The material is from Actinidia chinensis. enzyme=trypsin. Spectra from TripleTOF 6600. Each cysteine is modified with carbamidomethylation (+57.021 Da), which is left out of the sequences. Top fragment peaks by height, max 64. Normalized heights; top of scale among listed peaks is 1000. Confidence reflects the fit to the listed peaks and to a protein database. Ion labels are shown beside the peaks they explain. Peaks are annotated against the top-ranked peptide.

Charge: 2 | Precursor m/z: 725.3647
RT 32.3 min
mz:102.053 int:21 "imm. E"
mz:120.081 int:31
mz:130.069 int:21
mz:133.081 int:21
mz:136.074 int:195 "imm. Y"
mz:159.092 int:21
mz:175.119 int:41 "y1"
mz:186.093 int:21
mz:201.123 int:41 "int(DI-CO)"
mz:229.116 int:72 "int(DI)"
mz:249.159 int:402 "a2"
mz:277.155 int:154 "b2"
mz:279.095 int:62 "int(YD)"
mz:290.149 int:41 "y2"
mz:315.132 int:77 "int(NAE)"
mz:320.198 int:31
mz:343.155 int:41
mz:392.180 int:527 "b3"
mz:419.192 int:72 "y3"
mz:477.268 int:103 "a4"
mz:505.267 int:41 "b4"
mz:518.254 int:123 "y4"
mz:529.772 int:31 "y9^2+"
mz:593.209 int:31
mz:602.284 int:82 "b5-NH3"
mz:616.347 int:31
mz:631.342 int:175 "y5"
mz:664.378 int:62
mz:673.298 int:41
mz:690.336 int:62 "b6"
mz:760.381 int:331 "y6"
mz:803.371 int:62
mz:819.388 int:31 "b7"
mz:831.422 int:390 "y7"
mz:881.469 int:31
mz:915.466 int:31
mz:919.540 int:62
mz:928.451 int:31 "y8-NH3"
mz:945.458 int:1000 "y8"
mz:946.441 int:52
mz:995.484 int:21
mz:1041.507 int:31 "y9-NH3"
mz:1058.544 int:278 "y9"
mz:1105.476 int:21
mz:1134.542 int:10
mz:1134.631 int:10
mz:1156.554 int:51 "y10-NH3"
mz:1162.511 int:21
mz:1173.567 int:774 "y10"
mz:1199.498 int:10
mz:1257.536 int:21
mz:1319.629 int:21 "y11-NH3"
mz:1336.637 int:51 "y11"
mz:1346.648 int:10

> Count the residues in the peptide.
A total of 12 residues.

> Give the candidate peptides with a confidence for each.
LYDINAELVEDR (confidence 0.99)